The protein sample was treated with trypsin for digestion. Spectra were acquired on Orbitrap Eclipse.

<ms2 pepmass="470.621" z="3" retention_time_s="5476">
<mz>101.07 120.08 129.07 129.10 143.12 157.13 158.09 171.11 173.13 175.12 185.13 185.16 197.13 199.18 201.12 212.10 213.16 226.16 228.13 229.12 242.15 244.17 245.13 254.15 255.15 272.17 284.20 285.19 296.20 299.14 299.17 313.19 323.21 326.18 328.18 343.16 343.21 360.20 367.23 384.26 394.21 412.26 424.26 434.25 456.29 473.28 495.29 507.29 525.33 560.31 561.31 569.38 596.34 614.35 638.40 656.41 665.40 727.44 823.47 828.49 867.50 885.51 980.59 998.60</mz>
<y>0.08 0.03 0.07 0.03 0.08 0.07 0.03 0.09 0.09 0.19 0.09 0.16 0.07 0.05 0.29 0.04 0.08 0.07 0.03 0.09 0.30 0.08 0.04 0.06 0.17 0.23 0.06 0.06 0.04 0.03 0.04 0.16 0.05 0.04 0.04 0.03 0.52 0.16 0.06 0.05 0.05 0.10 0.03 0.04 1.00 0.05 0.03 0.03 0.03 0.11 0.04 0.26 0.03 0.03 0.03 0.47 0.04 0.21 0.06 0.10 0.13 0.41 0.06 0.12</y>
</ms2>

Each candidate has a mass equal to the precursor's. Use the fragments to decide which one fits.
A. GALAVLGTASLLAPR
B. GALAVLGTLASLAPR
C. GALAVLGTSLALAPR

Best fit: A
For the b and y ions, the match counts are 16 for A, 14 for B and 13 for C.

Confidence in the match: 99%
Explained peaks: {"y4": 456.29, "y3": 343.21, "y6": 656.41, "y9": 885.51, "b3": 242.15, "int SL": 201.12, "y5": 569.38, "y2": 272.17, "y7": 727.44, "y1": 175.12, "y2-NH3": 255.15, "b4": 313.19, "int VL-CO": 185.16, "y9-H2O": 867.50, "y10": 998.60, "y8": 828.49, "b5": 412.26, "int AV": 171.11, "int SL-CO": 173.13, "int AL": 185.13, "a2": 101.07, "int AV-CO": 143.12, "int VL": 213.16, "int AL-CO": 157.13, "b2": 129.07, "y10-H2O": 980.59, "int LAV": 284.20, "y5^2": 285.19, "b10-H2O": 823.47, "a5": 384.26, "y3-NH3": 326.18, "b8-H2O": 665.40, "y9-H2O^2": 434.25, "b6": 525.33, "y1-NH3": 158.09, "y6-H2O": 638.40}